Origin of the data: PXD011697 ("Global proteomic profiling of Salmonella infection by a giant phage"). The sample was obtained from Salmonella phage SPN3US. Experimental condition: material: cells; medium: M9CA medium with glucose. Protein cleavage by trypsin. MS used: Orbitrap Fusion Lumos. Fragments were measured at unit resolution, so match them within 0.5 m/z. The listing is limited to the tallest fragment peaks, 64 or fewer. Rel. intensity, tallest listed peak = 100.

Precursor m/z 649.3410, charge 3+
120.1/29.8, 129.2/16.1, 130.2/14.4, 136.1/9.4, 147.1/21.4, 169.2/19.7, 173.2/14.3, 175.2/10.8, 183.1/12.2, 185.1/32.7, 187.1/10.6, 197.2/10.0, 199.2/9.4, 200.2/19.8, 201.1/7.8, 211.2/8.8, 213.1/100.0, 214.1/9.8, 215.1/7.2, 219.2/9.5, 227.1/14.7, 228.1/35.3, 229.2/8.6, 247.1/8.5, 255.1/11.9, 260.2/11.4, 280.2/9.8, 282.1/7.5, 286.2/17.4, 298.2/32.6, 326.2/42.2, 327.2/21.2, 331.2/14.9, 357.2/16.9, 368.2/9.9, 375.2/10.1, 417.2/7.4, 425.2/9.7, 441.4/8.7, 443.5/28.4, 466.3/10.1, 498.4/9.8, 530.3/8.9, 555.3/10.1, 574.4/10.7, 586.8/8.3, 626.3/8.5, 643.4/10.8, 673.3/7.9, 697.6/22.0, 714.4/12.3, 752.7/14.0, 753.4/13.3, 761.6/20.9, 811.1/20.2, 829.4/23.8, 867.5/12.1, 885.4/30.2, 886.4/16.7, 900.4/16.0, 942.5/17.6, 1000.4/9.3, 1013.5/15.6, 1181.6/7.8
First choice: (+26)-EGIVQVFFDPDRADALK - fairly confident, 90%
Theoretical neutral mass: 1944.9945 Da
Precursor mass error: +3.4 ppm
Matched intensity: 48%
Observed mass: 1945.001 Da
Interpreted peaks: 120.1 (imm(F)), 147.1 (y1), 185.1 (a2), 213.1 (b2), 260.2 (y2), 298.2 (a3), 326.2 (b3), 331.2 (y3), 425.2 (b4), 443.5 (y8++), 574.4 (y10++), 643.4 (prec-H2O+++), 673.3 (y6), 697.6 (y12++), 761.6 (y13++), 811.1 (y14++), 867.5 (y15++ or y8-H2O), 885.4 (y8), 886.4 (y8 13C), 900.4 (b16++), 1000.4 (y9)